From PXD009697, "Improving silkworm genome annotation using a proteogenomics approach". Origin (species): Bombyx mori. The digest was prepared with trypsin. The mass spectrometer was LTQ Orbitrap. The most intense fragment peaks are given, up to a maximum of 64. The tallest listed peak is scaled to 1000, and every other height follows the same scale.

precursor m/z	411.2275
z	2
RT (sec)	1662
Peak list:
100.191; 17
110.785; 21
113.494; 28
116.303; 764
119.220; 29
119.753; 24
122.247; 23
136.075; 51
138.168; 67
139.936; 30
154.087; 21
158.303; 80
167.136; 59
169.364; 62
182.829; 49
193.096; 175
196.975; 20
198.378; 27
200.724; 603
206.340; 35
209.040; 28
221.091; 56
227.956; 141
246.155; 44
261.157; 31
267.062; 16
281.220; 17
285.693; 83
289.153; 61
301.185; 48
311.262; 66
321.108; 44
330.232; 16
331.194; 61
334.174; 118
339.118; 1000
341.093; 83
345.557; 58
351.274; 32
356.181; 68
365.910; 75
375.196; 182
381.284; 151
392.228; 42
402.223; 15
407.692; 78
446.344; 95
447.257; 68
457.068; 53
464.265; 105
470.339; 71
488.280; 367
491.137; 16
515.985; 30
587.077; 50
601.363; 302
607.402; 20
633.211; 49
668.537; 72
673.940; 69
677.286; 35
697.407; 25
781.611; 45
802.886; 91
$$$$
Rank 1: GYLLQ(deam)AR, weak; or GYILQ(deam)AR, weak
These differ only by I and L, which have the same mass.
Labelled peaks, assuming the first: 136.075 imm(Y), 193.096 a2, 221.091 b2, 246.155 y2, 301.185 y5^2, 334.174 b3, 375.196 y3, 402.223 precursor-H2O^2, 447.257 b4, 488.280 y4, 601.363 y5